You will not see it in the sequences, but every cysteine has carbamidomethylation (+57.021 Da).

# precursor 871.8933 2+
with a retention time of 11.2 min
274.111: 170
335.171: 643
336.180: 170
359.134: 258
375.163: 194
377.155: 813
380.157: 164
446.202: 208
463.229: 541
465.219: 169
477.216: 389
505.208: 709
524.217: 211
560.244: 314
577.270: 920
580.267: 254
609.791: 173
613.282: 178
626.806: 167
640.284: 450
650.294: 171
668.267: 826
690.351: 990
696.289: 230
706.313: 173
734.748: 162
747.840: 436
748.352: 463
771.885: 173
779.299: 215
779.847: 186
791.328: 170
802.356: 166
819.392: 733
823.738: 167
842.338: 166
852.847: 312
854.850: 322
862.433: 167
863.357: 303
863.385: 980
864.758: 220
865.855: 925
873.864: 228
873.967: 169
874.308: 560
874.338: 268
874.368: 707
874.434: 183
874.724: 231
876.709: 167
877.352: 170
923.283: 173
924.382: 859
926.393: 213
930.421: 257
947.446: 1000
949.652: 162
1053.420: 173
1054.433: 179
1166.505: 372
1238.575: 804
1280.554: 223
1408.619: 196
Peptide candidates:
* (pyro)-EHQQYQQELNQMGK (0.55)
Labelled peaks:
  947.446 y8
  690.351 y6
  863.385 parent-NH3^2+
  577.270 y5
  924.382 b7
  668.267 b5
  377.155 b3
  1238.575 y10
  819.392 y7
  505.208 b4
  335.171 y3
  463.229 y4
  747.840 y12^2+
  477.216 a4
  1166.505 b9
  560.244 y5-NH3
  930.421 y8-NH3
  696.289 b11-NH3^2+
  1280.554 b10
  779.299 b6-NH3
  446.202 y4-NH3
  1408.619 b11
  1053.420 b8
  465.219 y8-H2O^2+
  802.356 y7-NH3

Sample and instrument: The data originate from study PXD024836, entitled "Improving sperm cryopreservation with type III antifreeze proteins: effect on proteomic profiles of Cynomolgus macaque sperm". Conditions of this sample: organism: Macaca fascicularis; material: sperm. Digestion enzyme: trypsin. Tandem mass spectra were obtained on timsTOF Pro.